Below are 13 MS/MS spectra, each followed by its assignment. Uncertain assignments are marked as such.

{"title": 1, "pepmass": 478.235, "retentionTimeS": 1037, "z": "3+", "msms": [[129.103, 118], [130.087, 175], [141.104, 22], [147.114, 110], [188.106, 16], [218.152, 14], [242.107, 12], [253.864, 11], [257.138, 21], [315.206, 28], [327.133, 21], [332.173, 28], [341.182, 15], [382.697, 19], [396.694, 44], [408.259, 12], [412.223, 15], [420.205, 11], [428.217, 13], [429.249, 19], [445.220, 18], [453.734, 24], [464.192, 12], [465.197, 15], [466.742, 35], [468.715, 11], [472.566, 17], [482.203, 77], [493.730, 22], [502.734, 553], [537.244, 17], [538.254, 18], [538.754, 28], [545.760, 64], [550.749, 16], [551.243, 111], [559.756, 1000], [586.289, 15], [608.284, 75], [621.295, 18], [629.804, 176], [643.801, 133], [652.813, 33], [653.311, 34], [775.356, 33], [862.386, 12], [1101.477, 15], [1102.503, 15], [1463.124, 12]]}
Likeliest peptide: (carb)-GRYSREPDNPAK
Chance of being right: 75%
Annotation: y1 at 147.11 | y2 at 218.15 | y3 at 315.21 | y4 at 429.25 | b2 at 257.14 | b3 at 420.21 | b5++ at 332.17 | b6++ at 396.69 | b7++ at 445.22 | b8++ at 502.73 | b9++ at 559.76 | b10++ at 608.28 | b11++ at 643.80 | y1-H2O at 129.10 | y1-NH3 at 130.09 | y4-NH3 at 412.22 | b6-NH3 at 775.36 | b8-H2O++ at 493.73 | b9-NH3 at 1101.48 | b9-H2O++ at 550.75 | b9-NH3++ at 551.24 | parent-NH3+++ at 472.57 | int(PDN) at 327.13

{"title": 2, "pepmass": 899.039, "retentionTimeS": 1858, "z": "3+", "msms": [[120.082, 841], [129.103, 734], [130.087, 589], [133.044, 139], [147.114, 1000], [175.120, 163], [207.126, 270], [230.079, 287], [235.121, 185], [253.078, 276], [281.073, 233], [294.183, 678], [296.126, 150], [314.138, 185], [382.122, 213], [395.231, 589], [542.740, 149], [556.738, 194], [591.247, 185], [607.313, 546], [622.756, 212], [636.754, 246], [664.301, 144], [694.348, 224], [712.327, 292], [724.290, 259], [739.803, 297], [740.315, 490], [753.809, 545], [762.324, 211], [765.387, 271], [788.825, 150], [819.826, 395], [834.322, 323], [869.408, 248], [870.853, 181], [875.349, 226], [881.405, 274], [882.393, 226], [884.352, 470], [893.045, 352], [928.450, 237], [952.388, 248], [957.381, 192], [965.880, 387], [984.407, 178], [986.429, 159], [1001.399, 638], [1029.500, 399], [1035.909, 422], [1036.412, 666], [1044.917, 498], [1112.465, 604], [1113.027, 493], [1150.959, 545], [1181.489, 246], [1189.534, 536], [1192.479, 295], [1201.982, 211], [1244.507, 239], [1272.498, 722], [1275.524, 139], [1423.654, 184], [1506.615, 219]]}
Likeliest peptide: C(pyrocam)HTGERPYQC(cam)PHC(cam)TYASPDTFK
Chance of being right: 75%
Annotation: y1 at 147.11 | y2 at 294.18 | y3 at 395.23 | y5 at 607.31 | y6 at 694.35 | y7 at 765.39 | y8 at 928.45 | y9 at 1029.50 | y10 at 1189.53 | y12 at 1423.65 | y12++ at 712.33 | y16++ at 986.43 | b2 at 281.07 | b3 at 382.12 | b6 at 724.29 | b8 at 984.41 | b9 at 1112.47 | b9++ at 556.74 | b10 at 1272.50 | b10++ at 636.75 | b12 at 1506.62 | b12++ at 753.81 | b14++ at 884.35 | b15++ at 965.88 | b16++ at 1001.40 | b17++ at 1044.92 | b19++ at 1150.96 | y1-H2O at 129.10 | y1-NH3 at 130.09 | b14-H2O++ at 875.35 | b15-NH3++ at 957.38 | b17-H2O++ at 1035.91 | b17-NH3++ at 1036.41 | b20-H2O++ at 1192.48 | a2 at 253.08 | a10 at 1244.51 | parent-H2O+++ at 893.05 | int(PH-CO) at 207.13 | int(PH) at 235.12 | int(PDT-H2O) at 296.13 | int(PDT) at 314.14 | F immonium at 120.08 | C(cam) immonium at 133.04

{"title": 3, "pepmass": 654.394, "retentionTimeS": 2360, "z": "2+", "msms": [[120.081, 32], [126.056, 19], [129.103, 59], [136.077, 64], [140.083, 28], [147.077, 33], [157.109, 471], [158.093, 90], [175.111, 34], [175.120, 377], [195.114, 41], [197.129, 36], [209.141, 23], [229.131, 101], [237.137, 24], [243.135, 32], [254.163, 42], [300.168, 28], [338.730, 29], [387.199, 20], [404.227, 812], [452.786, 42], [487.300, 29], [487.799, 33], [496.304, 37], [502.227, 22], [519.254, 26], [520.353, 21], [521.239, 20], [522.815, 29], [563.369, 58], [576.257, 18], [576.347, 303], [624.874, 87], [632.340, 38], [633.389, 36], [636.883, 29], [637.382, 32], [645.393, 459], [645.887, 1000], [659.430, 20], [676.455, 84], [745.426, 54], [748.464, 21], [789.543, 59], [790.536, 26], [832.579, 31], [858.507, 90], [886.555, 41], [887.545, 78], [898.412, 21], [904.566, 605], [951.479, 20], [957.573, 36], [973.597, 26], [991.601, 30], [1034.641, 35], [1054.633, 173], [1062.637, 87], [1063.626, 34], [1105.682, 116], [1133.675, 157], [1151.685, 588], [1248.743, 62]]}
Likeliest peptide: RPPVILLDSAAR
Chance of being right: 99%
Modifications: none; Intensity explained: 89%; Bond coverage: 11 of 11; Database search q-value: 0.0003
Annotation: y1 at 175.12 | y4 at 404.23 | y5 at 519.25 | y6 at 632.34 | y7 at 745.43 | y8 at 858.51 | y9 at 957.57 | y10 at 1054.63 | y11 at 1151.69 | y11++ at 576.35 | b2 at 254.16 | b5 at 563.37 | b6 at 676.46 | b6++ at 338.73 | b7 at 789.54 | b8 at 904.57 | b8++ at 452.79 | b9 at 991.60 | b9++ at 496.30 | b10 at 1062.64 | b11 at 1133.68 | y1-H2O at 157.11 | y1-NH3 at 158.09 | y2-NH3 at 229.13 | y3-NH3 at 300.17 | y4-NH3 at 387.20 | y5-NH3 at 502.23 | b2-NH3 at 237.14 | b6-NH3 at 659.43 | b8-H2O at 886.56 | b8-NH3 at 887.55 | b9-H2O at 973.60 | b9-H2O++ at 487.30 | b10-H2O++ at 522.82 | a10 at 1034.64 | a11 at 1105.68 | parent-H2O++ at 645.39 | parent-NH3++ at 645.89 | int(PP) at 195.11 | int(PV) at 197.13 | int(PPVIL) at 520.35 | b9-H2O++ 13C at 487.80

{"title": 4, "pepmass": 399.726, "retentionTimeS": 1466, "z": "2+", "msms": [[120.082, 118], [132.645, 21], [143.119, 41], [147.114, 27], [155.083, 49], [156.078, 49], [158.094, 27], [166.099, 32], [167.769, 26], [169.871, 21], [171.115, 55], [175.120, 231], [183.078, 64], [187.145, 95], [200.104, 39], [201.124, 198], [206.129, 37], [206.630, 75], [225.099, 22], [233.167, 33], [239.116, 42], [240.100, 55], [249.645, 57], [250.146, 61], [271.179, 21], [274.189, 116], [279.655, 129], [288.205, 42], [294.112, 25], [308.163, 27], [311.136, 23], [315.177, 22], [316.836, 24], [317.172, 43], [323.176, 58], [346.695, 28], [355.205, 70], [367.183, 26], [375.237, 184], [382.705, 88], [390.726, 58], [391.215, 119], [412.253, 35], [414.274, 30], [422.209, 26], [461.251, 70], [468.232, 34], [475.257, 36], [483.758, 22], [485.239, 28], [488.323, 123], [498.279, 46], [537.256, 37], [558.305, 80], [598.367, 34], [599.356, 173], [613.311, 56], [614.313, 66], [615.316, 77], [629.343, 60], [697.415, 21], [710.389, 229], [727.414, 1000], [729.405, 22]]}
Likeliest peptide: AQQ(-nh3)LSIR
Chance of being right: 40%
Alternative assignments: AQ(-nh3)QLSIR, probability 30%
Positional isomers that this scan does not fully resolve.
Annotation, taking the likeliest candidate: y1 at 175.12 | y2 at 288.21 | y3 at 375.24 | y4 at 488.32 | y5 at 599.36 | y6 at 727.41 | b2 at 200.10 | b3 at 311.14 | y1-NH3 at 158.09 | y2-NH3 at 271.18 | y6-NH3 at 710.39 | y6-H2O++ at 355.21 | b2-NH3 at 183.08 | b3-NH3 at 294.11 | parent-H2O++ at 390.73 | parent-NH3++ at 391.22 | int(LS) at 201.12 | int(QQ(-nh3)) at 240.10

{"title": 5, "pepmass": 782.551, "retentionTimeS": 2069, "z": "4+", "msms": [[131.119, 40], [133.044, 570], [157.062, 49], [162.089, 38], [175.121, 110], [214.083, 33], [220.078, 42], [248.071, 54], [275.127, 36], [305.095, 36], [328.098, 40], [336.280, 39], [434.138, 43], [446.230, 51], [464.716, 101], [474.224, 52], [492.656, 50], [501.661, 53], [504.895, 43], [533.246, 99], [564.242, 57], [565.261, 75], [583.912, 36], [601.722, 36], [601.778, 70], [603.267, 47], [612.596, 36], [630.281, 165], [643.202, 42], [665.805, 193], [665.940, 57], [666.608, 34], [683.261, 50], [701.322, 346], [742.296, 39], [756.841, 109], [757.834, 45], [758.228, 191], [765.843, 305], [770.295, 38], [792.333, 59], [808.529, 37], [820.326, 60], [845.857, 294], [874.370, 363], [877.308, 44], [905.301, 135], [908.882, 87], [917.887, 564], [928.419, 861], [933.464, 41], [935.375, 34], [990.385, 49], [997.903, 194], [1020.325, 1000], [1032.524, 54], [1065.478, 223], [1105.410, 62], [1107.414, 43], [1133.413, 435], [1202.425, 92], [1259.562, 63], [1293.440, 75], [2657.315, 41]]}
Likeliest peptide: C(pyrocam)TTC(cam)HDFDLC(cam)SGC(cam)EAAGHHPEHC(cam)MVR
Chance of being right: 70%
Annotation: y1 at 175.12 | y4 at 565.26 | y7 at 928.42 | y7++ at 464.72 | y8 at 1065.48 | y8++ at 533.25 | y9++ at 601.78 | y10 at 1259.56 | y10++ at 630.28 | y11++ at 665.81 | y12++ at 701.32 | y13++ at 765.84 | y14++ at 845.86 | y14+++ at 564.24 | y15++ at 874.37 | y16++ at 917.89 | y17++ at 997.90 | b5 at 643.20 | b6 at 758.23 | b7 at 905.30 | b8 at 1020.33 | b9 at 1133.41 | b10 at 1293.44 | y13-H2O++ at 756.84 | y16-H2O++ at 908.88 | b3-H2O at 328.10 | b8-H2O++ at 501.66 | a7 at 877.31 | a9 at 1105.41 | int(C(cam)S-CO) at 220.08 | int(C(cam)S) at 248.07 | int(HH) at 275.13 | int(C(cam)SG) at 305.10 | int(SGC(cam)E) at 434.14 | C(cam) immonium at 133.04

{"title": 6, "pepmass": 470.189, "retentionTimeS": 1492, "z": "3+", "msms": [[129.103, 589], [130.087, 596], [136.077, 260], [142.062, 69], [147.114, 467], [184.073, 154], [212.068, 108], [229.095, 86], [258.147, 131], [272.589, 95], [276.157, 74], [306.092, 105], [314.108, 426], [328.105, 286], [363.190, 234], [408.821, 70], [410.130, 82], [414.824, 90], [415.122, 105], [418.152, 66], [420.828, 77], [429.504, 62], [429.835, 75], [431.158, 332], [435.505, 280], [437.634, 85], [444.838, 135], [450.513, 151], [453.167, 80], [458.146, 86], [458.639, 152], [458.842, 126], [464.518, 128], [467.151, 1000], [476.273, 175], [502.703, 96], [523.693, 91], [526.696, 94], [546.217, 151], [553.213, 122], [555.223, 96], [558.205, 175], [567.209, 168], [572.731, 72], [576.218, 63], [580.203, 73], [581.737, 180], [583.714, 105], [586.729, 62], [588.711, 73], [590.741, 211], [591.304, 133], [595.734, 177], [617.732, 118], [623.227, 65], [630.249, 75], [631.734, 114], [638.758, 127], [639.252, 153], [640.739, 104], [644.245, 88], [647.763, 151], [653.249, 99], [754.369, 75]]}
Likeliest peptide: NNASTEYDLSEK with a calcium ion in place of two protons (+37.947 Da) (unlocalised)
Chance of being right: 90%
Annotation: y1 at 147.11 | y2 at 276.16 | y3 at 363.19 | y4 at 476.27 | y5 at 591.30 | y6 at 754.37 | y9++ at 555.22 | y10++ at 590.74 | y11++ at 647.76 | b2 at 229.10 | y1-H2O at 129.10 | y1-NH3 at 130.09 | y2-H2O at 258.15 | y8-H2O++ at 502.70 | y9-H2O++ at 546.22 | y10-H2O++ at 581.74 | y11-H2O++ at 638.76 | y11-NH3++ at 639.25 | b2-NH3 at 212.07 | parent-NH3+++ at 464.52 | Y immonium at 136.08

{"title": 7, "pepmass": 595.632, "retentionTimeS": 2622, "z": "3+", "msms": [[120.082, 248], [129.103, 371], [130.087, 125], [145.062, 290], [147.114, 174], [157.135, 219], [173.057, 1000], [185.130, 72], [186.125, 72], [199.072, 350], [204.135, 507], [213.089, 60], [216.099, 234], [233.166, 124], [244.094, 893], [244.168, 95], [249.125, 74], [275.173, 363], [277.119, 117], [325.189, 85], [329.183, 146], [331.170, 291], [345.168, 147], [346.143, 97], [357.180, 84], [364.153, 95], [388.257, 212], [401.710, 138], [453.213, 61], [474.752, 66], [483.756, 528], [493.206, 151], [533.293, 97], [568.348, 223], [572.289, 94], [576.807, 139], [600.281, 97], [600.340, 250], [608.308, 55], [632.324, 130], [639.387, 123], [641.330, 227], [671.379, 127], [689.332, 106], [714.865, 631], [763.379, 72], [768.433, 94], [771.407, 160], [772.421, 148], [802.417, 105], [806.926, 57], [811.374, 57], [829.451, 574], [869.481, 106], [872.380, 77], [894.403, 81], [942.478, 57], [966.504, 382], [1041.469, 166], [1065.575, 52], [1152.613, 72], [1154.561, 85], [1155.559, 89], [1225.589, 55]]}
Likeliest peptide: N(deam)GALFESVHGTAPDIAGK
Chance of being right: 95%
Modifications: deamidation on N1; Intensity explained: 75%; Bond coverage: 15 of 17; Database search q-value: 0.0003
Annotation: y1 at 147.11 | y2 at 204.14 | y3 at 275.17 | y4 at 388.26 | y6 at 600.34 | y7 at 671.38 | y8 at 772.42 | y9 at 829.45 | y10 at 966.50 | y10++ at 483.76 | y11 at 1065.58 | y11++ at 533.29 | y12 at 1152.61 | y12++ at 576.81 | y13++ at 641.33 | y14++ at 714.87 | y15++ at 771.41 | y16++ at 806.93 | b2 at 173.06 | b3 at 244.09 | b4 at 357.18 | y1-H2O at 129.10 | y1-NH3 at 130.09 | y2-H2O at 186.13 | y10-H2O++ at 474.75 | y13-H2O++ at 632.32 | a2 at 145.06 | a3 at 216.10 | a4 at 329.18 | int(AL-CO) at 157.14 | int(AL) at 185.13 | int(PD) at 213.09 | int(FE-CO) at 249.13 | int(FE) at 277.12 | int(FES-H2O) at 346.14 | int(FES) at 364.15 | int(ESVH) at 453.21 | F immonium at 120.08

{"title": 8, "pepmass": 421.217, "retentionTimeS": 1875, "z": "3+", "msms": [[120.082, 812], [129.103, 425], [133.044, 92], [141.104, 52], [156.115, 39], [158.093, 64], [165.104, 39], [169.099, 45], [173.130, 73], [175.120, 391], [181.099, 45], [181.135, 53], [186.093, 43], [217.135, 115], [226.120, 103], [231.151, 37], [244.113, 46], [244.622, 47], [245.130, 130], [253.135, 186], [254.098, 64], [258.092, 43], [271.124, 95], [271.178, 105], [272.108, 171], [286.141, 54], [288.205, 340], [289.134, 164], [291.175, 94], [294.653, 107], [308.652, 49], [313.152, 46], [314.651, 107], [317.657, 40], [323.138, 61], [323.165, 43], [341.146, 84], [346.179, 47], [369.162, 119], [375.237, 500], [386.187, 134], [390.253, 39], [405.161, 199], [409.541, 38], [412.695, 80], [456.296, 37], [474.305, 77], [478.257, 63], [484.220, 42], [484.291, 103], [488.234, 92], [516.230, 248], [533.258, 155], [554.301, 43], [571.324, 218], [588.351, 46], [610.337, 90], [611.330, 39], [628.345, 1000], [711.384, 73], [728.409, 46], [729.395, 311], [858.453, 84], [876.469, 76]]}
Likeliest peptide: KC(cam)PFTGN(-nh3)VSIR
Chance of being right: 75%
Annotation: y1 at 175.12 | y2 at 288.21 | y3 at 375.24 | y4 at 474.31 | y5 at 571.32 | y6 at 628.35 | y7 at 729.40 | y8 at 876.47 | b2 at 289.13 | b3 at 386.19 | b4 at 533.26 | b5++ at 317.66 | y1-NH3 at 158.09 | y2-NH3 at 271.18 | y4-H2O at 456.30 | y5-NH3 at 554.30 | y6-H2O at 610.34 | y7-H2O at 711.38 | y8-H2O at 858.45 | y9-H2O++ at 478.26 | b2-H2O at 271.12 | b2-NH3 at 272.11 | b3-NH3 at 369.16 | b4-NH3 at 516.23 | b5-H2O++ at 308.65 | int(PF-CO) at 217.14 | int(PF) at 245.13 | int(C(cam)P) at 258.09 | int(GN(-nh3)VS) at 341.15 | int(PFT) at 346.18 | int(C(cam)PF) at 405.16 | F immonium at 120.08 | C(cam) immonium at 133.04

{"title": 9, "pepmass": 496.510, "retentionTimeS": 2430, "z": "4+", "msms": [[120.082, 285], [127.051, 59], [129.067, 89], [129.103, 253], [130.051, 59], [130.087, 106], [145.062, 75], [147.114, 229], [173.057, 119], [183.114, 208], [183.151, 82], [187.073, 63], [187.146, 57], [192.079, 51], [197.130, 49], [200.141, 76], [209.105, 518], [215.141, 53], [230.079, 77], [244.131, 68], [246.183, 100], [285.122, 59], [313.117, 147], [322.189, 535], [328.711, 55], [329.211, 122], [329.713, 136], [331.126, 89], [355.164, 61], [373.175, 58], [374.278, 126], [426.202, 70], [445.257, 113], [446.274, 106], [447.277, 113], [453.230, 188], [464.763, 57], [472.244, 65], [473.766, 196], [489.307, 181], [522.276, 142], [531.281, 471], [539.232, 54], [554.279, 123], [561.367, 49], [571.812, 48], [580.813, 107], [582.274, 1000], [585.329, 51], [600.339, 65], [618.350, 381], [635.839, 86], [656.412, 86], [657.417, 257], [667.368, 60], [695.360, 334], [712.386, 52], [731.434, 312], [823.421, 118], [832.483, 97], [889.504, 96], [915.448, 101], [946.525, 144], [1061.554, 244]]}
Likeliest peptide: AHIMEIQVN(deam)GGTIEDKVK
Chance of being right: 90%
Modifications: deamidation on N9; Intensity explained: 75%; Bond coverage: 16 of 17
Annotation: y1 at 147.11 | y2 at 246.18 | y3 at 374.28 | y4 at 489.31 | y5 at 618.35 | y6 at 731.43 | y7 at 832.48 | y8 at 889.50 | y8++ at 445.26 | y9 at 946.53 | y9++ at 473.77 | y10 at 1061.55 | y10++ at 531.28 | y11++ at 580.81 | b2 at 209.11 | b3 at 322.19 | b4 at 453.23 | b5 at 582.27 | b6 at 695.36 | b7 at 823.42 | y1-H2O at 129.10 | y1-NH3 at 130.09 | y5-H2O at 600.34 | y9-H2O++ at 464.76 | y10-H2O++ at 522.28 | y11-H2O++ at 571.81 | y12-H2O++ at 635.84 | a5 at 554.28 | a6 at 667.37 | int(N(deam)G-CO) at 145.06 | int(N(deam)G) at 173.06 | int(TI-CO) at 187.15 | int(TI-H2O) at 197.13 | int(TI) at 215.14 | int(N(deam)GG) at 230.08 | int(DK) at 244.13 | int(N(deam)GGT) at 331.13 | int(EDK-H2O) at 355.16 | int(EDK) at 373.18 | int(EDKV) at 472.24

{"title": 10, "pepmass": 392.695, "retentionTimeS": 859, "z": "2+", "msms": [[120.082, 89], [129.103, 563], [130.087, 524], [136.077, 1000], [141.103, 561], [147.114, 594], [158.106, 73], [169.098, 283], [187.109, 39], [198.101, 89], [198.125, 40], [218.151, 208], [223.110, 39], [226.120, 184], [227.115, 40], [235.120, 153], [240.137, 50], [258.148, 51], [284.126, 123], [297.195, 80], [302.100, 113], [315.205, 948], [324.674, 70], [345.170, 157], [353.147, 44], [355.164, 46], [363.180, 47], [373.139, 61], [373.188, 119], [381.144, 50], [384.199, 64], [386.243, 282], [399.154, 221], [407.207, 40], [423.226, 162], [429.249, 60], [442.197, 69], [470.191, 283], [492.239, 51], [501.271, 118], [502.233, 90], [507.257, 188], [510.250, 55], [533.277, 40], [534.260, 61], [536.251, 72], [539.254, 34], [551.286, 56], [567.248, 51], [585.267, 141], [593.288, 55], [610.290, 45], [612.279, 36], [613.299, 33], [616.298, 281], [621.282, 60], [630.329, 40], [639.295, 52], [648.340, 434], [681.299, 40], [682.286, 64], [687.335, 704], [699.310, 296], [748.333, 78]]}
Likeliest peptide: PADDAPAK
Chance of being right: 99%
Modifications: none; Intensity explained: 58%; Bond coverage: 7 of 7; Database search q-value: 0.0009
Annotation: y1 at 147.11 | y2 at 218.15 | y3 at 315.21 | y4 at 386.24 | y5 at 501.27 | y6 at 616.30 | y7 at 687.34 | b2 at 169.10 | b3 at 284.13 | b4 at 399.15 | b5 at 470.19 | b6 at 567.25 | y1-H2O at 129.10 | y1-NH3 at 130.09 | y3-H2O at 297.20 | b4-H2O at 381.14 | a2 at 141.10 | a5 at 442.20 | int(APA) at 240.14 | int(ADD) at 302.10 | int(DAPA) at 355.16 | int(ADDA) at 373.14

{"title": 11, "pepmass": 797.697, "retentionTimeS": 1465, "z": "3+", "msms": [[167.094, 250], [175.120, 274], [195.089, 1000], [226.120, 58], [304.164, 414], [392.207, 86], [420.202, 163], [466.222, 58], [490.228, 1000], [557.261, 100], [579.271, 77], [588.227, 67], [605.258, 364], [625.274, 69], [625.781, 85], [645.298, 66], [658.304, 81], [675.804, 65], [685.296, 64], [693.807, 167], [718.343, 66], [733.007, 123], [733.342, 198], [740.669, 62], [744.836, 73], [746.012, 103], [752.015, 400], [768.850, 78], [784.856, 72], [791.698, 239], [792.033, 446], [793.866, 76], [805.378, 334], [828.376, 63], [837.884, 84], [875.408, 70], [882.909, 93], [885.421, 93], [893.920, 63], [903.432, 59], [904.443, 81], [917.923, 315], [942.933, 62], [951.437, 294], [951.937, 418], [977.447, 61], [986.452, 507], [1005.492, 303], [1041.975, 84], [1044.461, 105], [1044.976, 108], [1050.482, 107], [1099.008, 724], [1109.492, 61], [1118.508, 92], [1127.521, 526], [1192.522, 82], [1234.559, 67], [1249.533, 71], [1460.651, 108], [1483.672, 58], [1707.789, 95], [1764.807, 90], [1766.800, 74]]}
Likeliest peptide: HGPQHSMRPENDTVSLN(deam)GEER
Chance of being right: 99%
Modifications: deamidation on N17; Intensity explained: 85%; Bond coverage: 15 of 20; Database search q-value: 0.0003
Annotation: y1 at 175.12 | y2 at 304.16 | y4 at 490.23 | y5 at 605.26 | y6 at 718.34 | y7 at 805.38 | y8 at 904.44 | y9 at 1005.49 | y11 at 1234.56 | y13 at 1460.65 | y16++ at 917.92 | y17++ at 986.45 | y18++ at 1050.48 | y19++ at 1099.01 | y19+++ at 733.01 | y20++ at 1127.52 | y20+++ at 752.02 | b2 at 195.09 | b4 at 420.20 | b5 at 557.26 | b8++ at 466.22 | b10++ at 579.27 | b12++ at 693.81 | b14++ at 793.87 | b16++ at 893.92 | b17++ at 951.44 | b19++ at 1044.46 | y5-NH3 at 588.23 | y17-H2O++ at 977.45 | y18-NH3++ at 1041.98 | y20-H2O++ at 1118.51 | b12-NH3++ at 685.30 | b14-H2O++ at 784.86 | b15-H2O++ at 828.38 | b17-NH3++ at 942.93 | a2 at 167.09 | a4 at 392.21 | parent-H2O+++ at 791.70 | parent-NH3+++ at 792.03 | int(PQ) at 226.12 | y19+++ 13C at 733.34 | b17++ 13C at 951.94

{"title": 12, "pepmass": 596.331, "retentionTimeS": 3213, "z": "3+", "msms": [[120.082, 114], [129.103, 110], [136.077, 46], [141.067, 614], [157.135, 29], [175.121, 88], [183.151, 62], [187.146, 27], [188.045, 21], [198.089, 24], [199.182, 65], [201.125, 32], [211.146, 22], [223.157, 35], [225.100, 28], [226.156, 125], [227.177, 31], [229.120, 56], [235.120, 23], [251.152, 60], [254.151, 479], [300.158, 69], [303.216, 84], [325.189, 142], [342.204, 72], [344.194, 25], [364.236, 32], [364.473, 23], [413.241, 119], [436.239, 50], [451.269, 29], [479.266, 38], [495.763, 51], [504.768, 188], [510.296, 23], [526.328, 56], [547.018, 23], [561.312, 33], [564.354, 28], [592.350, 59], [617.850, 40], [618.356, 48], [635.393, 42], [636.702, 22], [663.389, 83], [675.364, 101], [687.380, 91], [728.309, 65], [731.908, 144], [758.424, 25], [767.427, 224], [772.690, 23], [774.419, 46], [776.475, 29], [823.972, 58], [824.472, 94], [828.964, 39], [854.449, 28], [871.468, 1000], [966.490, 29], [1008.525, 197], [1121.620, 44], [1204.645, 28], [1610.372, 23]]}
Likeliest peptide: (carb)-PLAIDLLHPSPASEKR
Chance of being right: 75%
Annotation: y1 at 175.12 | y2 at 303.22 | y6 at 687.38 | y6++ at 344.19 | y7 at 774.42 | y8 at 871.47 | y8++ at 436.24 | y9 at 1008.53 | y9++ at 504.77 | y10 at 1121.62 | y10++ at 561.31 | y11++ at 617.85 | y12++ at 675.36 | y13++ at 731.91 | y14++ at 767.43 | y15++ at 823.97 | b1 at 141.07 | b2 at 254.15 | b3 at 325.19 | y8-NH3 at 854.45 | y9-H2O++ at 495.76 | y14-H2O++ at 758.42 | a2 at 226.16 | int(LL-CO) at 199.18 | int(ID-CO) at 201.13 | int(LH-CO) at 223.16 | int(LL) at 227.18 | int(ID) at 229.12 | int(HP) at 235.12 | int(LH) at 251.15 | int(AID) at 300.16 | int(IDL) at 342.20 | int(LLH) at 364.24 | int(LAID) at 413.24 | int(DLLH) at 479.27 | y11++ 13C at 618.36 | y15++ 13C at 824.47

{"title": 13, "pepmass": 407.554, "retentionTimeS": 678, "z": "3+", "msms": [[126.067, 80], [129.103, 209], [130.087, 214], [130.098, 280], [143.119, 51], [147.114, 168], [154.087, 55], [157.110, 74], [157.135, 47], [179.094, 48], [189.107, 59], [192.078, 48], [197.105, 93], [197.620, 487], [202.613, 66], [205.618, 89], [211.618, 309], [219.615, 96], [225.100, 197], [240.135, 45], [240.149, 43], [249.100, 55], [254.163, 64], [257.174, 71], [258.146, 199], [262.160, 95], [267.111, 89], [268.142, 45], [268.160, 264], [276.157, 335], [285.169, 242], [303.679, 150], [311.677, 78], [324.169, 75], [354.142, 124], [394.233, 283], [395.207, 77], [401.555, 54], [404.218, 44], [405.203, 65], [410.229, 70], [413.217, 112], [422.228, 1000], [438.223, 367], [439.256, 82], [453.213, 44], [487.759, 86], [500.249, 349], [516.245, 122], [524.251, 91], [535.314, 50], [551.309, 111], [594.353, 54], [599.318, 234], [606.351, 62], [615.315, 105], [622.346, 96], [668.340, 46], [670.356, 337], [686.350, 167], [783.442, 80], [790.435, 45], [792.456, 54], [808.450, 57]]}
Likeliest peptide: no peptide assigned

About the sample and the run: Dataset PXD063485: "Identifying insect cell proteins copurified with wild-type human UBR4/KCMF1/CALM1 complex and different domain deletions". Sample source (organism): Trichoplusia ni. Sample details: strain: High Five cells; material: purified recombinant human UBR4/KCMF1/CALM1 complex with copurified insect proteins; extract: HisTrap affinity and size-exclusion purification. The sample was digested using trypsin. Precursors were fragmented using HCD; instrument: Orbitrap Exploris 480.